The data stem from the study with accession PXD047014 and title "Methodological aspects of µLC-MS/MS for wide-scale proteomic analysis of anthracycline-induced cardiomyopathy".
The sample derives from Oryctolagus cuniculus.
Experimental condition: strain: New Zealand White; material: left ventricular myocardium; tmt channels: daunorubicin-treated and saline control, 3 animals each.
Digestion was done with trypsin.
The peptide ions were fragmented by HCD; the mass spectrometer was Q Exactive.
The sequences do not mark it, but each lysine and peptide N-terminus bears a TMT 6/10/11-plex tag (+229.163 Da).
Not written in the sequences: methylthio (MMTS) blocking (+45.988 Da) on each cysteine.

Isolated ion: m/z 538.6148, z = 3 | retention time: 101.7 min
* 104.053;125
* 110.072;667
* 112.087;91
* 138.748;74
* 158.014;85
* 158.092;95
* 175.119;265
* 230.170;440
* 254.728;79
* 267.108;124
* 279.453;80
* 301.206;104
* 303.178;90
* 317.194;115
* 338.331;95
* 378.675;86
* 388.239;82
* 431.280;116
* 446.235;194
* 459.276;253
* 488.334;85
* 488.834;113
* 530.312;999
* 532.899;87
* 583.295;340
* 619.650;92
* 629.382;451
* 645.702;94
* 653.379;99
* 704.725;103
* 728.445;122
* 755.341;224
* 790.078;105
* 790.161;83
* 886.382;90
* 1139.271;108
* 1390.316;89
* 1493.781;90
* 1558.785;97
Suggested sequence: ASAAVVMGDHEAAR
Certainty: 99%
Modified residues: only the fixed ones
Elemental formula: C64[13C]4H113N20[15N]O22S
Theoretical neutral mass: 1612.8194 Da
Share of listed intensity explained: 73%
Bonds covered: 11 of 13
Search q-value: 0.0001
Source protein: Myomesin-3 (MYOM3, G1SRL1)
Taxon: Oryctolagus cuniculus
Observed mass: 1612.823 Da
Fragment matches:
104.053 M immonium
110.072 H immonium
112.087 R-NH3 immonium
158.092 y1-NH3
175.119 y1
230.170 intact tag
267.108 int(HE)
301.206 b1
317.194 y3
388.239 b2
431.280 a3
446.235 y4
459.276 b3
530.312 b4
583.295 y5
629.382 b5
728.445 b6
755.341 y7
886.382 y8